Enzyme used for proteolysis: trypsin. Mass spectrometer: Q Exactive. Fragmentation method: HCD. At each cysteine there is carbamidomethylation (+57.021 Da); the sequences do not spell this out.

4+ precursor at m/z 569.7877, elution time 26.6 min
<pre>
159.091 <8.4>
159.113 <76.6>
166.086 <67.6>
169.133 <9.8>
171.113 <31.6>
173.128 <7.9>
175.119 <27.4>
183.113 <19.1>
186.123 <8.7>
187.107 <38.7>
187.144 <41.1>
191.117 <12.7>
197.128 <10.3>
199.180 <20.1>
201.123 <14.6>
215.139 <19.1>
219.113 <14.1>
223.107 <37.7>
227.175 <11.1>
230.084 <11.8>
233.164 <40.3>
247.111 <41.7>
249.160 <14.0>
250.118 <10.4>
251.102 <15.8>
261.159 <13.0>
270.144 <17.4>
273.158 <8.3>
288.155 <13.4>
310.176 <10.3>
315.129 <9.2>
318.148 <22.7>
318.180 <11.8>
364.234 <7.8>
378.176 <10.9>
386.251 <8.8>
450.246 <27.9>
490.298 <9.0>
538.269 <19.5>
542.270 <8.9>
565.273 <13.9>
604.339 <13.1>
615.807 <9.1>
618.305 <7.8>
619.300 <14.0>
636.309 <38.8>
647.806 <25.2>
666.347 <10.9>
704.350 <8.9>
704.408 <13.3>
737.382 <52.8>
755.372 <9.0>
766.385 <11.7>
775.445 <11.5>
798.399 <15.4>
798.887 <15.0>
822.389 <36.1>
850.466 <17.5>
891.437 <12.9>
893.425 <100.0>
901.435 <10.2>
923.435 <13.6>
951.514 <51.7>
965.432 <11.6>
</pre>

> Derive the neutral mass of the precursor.
It is 2275.122 Da, since (m/z − 1.00728) × 4 gives that value.

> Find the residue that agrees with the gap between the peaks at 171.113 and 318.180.
The two peaks differ by 147.067; this matches phenylalanine (F), residue mass 147.068.

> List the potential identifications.
- VAFLSYSTLGSGKGEDVDKM[Oxidation]R | near certain

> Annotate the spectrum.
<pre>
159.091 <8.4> [?]
159.113 <76.6> [?]
166.086 <67.6> [?]
169.133 <9.8> [?]
171.113 <31.6> [b2]
173.128 <7.9> [?]
175.119 <27.4> [y1]
183.113 <19.1> [?]
186.123 <8.7> [?]
187.107 <38.7> [?]
187.144 <41.1> [?]
191.117 <12.7> [?]
197.128 <10.3> [?]
199.180 <20.1> [?]
201.123 <14.6> [?]
215.139 <19.1> [?]
219.113 <14.1> [?]
223.107 <37.7> [?]
227.175 <11.1> [?]
230.084 <11.8> [?]
233.164 <40.3> [?]
247.111 <41.7> [?]
249.160 <14.0> [?]
250.118 <10.4> [?]
251.102 <15.8> [?]
261.159 <13.0> [?]
270.144 <17.4> [?]
273.158 <8.3> [?]
288.155 <13.4> [?]
310.176 <10.3> [?]
315.129 <9.2> [?]
318.148 <22.7> [?]
318.180 <11.8> [b3]
364.234 <7.8> [?]
378.176 <10.9> [?]
386.251 <8.8> [y3-CH4SO]
450.246 <27.9> [y3]
490.298 <9.0> [?]
538.269 <19.5> [y9-H2O++]
542.270 <8.9> [?]
565.273 <13.9> [y4]
604.339 <13.1> [?]
615.807 <9.1> [y12-CH4SO++]
618.305 <7.8> [?]
619.300 <14.0> [y11++]
636.309 <38.8> [?]
647.806 <25.2> [y12++]
666.347 <10.9> [?]
704.350 <8.9> [y13++]
704.408 <13.3> [?]
737.382 <52.8> [?]
755.372 <9.0> [?]
766.385 <11.7> [y15-CH4SO++]
775.445 <11.5> [?]
798.399 <15.4> [y15++]
798.887 <15.0> [?]
822.389 <36.1> [?]
850.466 <17.5> [?]
891.437 <12.9> [y17-CH4SO++]
893.425 <100.0> [?]
901.435 <10.2> [y8-CH4SO]
923.435 <13.6> [y17++]
951.514 <51.7> [?]
965.432 <11.6> [y8]
</pre>

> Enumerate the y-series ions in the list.
y1, y3, y4, y8, y11, y12, y13, y15 and y17.

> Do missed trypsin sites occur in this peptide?
2 in total, after K13 and K19.

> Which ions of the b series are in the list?
b2 and b3.

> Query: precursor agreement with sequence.
We calculate m/z 569.7861, so the error is +2.7 ppm.